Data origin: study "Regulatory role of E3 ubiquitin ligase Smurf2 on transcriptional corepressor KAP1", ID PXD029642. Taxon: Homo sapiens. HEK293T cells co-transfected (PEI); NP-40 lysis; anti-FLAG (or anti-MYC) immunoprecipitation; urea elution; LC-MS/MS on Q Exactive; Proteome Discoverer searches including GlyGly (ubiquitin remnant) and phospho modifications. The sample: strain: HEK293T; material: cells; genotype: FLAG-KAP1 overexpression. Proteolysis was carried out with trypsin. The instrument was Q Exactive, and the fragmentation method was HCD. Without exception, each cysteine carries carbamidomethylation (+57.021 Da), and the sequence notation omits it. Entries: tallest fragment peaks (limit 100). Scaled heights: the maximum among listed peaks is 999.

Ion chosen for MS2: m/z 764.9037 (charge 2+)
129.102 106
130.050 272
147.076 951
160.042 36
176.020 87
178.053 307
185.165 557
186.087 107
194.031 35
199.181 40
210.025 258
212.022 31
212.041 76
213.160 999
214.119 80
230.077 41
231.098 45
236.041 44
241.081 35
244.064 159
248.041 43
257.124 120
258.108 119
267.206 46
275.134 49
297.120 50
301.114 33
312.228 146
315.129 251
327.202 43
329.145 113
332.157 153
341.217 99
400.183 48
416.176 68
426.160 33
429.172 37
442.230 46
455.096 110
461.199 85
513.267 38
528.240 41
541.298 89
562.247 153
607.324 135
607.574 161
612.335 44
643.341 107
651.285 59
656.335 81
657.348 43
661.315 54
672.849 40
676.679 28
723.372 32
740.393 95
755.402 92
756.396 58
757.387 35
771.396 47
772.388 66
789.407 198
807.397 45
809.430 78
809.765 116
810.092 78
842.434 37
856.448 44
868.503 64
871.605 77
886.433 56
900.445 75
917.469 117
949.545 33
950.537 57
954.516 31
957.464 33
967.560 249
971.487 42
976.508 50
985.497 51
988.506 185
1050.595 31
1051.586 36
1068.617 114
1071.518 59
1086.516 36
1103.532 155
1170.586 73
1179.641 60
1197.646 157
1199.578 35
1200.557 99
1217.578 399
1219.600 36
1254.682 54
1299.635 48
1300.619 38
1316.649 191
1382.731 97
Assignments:
- 213.160: b2
- 147.076: y1
- 185.165: a2
- 1217.578: y11
- 130.050: y1-NH3
- 315.129: y3-NH3
- 967.560: b9
- 789.407: y7
- 1316.649: y12
- 988.506: y9
- 1197.646: b11
- 1103.532: y10
- 562.247: y5
- 332.157: y3
- 312.228: b3
- 257.124: y2-H2O
- 258.108: y2-NH3
- 917.469: y8
- 329.145: int(VND)
- 186.087: int(GQ)
- 1200.557: y11-NH3
- 1382.731: b13
- 740.393: b7
- 541.298: b5
- 461.199: y4
- 214.119: int(VN)
- 900.445: y8-NH3
- 416.176: int(TEGQ)
- 772.388: y7-NH3
- 1179.641: b11-H2O
- 756.396: prec-NH3++
- 950.537: b9-NH3
- 661.315: y6
- 275.134: y2
- 400.183: int(VNDA)
- 771.396: y7-H2O
- 442.230: int(LVND)
- 231.098: int(TE)
- 612.335: b6
- 327.202: int(LVN)
- 971.487: y9-NH3
- 230.077: int(ND)
- 429.172: int(NDAQ)
- 1051.586: b10-NH3
- 1086.516: y10-NH3
- 949.545: b9-H2O
- 301.114: int(NDA)
- 723.372: b7-NH3
- 1050.595: b10-H2O
Rank 1: VLVNDAQKVTEGQQ
P(correct): 0.99
Mods: none
Elemental formula: C64H109N19O24
Calculated monoisotopic mass: 1527.7893 Da
Cleavages seen: 12 of 13
Source protein: Transcription intermediary factor 1-beta (TRIM28, Q13263)
Organism: Homo sapiens
Measured neutral mass: 1527.793 Da
Order not shown by the fragments: V1-L2